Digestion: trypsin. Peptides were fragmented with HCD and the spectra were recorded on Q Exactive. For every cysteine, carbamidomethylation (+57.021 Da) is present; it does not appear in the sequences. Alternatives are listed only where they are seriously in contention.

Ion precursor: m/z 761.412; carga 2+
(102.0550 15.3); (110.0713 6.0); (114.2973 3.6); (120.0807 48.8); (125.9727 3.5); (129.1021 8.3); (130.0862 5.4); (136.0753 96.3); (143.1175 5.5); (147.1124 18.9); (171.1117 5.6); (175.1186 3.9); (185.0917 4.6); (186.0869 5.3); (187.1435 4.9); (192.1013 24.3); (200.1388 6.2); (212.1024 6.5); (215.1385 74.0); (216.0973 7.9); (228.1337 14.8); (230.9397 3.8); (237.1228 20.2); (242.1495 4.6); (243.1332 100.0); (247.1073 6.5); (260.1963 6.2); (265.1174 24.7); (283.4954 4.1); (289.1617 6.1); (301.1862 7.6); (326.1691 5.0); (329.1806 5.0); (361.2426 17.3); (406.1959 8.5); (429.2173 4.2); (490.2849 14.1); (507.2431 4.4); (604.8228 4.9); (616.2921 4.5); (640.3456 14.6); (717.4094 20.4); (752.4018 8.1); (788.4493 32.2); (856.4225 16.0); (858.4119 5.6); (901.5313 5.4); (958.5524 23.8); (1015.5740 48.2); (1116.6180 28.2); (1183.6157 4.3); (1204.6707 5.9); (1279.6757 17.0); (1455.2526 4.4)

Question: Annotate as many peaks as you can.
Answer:
147.1124	y1
260.1963	y2
361.2426	y3
490.2849	y4
717.4094	y6
788.4493	y7
901.5313	y8
958.5524	y9
1015.5740	y10
1116.6180	y11
1279.6757	y12
640.3456	y12^2
243.1332	b2
406.1959	b3
507.2431	b4
129.1021	y1-H2O
130.0862	y1-NH3
215.1385	a2
752.4018	precursor-H2O^2
143.1175	int. GL-CO
171.1117	int. GL
186.0869	int. AN
200.1388	int. NL-CO
216.0973	int. TGG
228.1337	int. NL
237.1228	int. YT-CO
242.1495	int. GLA
247.1073	int. YT-H2O
265.1174	int. YT
329.1806	int. TGGL
102.0550	E immonium
136.0753	Y immonium

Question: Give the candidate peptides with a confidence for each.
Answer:
* IEYTGGLANLETLK: 0.99

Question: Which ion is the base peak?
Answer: m/z 243.1332 corresponds to b2, i.e. the first 2 residues (IE), charge 1+.

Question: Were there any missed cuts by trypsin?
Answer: Count: 0.

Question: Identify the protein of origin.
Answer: Bm9680 (Bma-erp-44.1, A0A0K0K040), residues 255 to 268.

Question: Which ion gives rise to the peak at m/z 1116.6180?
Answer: m/z 1116.6180: y11, the last 11 residues (TGGLANLETLK), charge 1+.